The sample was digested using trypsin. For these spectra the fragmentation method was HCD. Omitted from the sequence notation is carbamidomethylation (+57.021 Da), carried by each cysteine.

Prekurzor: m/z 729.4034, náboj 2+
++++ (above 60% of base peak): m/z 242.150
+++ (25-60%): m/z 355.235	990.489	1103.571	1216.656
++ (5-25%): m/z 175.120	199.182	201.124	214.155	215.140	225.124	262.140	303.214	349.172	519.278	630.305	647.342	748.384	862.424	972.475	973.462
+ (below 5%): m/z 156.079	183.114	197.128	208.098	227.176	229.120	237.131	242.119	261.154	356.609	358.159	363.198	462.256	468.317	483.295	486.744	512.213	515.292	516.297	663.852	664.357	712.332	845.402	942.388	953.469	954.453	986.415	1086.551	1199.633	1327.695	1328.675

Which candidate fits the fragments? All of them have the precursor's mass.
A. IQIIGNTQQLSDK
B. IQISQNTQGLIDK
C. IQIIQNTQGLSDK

C, IQIIQNTQGLSDK.

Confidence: 99%
Peaks accounted for:
262.140,y2
349.172,y3
462.256,y4
519.278,y5
647.342,y6
748.384,y7
862.424,y8
990.489,y9
1103.571,y10
1216.656,y11
242.150,b2
355.235,b3
468.317,b4
630.305,y6-NH3
845.402,y8-NH3
972.475,y9-H2O
973.462,y9-NH3
486.744,y9-H2O(2+)
1086.551,y10-NH3
1199.633,y11-NH3
1327.695,y12-NH3
663.852,y12-H2O(2+)
225.124,b2-NH3
214.155,a2
183.114,LS-H2O internal
199.182,II-CO internal
201.124,LS internal
227.176,II internal
483.295,QIIQ internal
664.357,y12-H2O(2+) 13C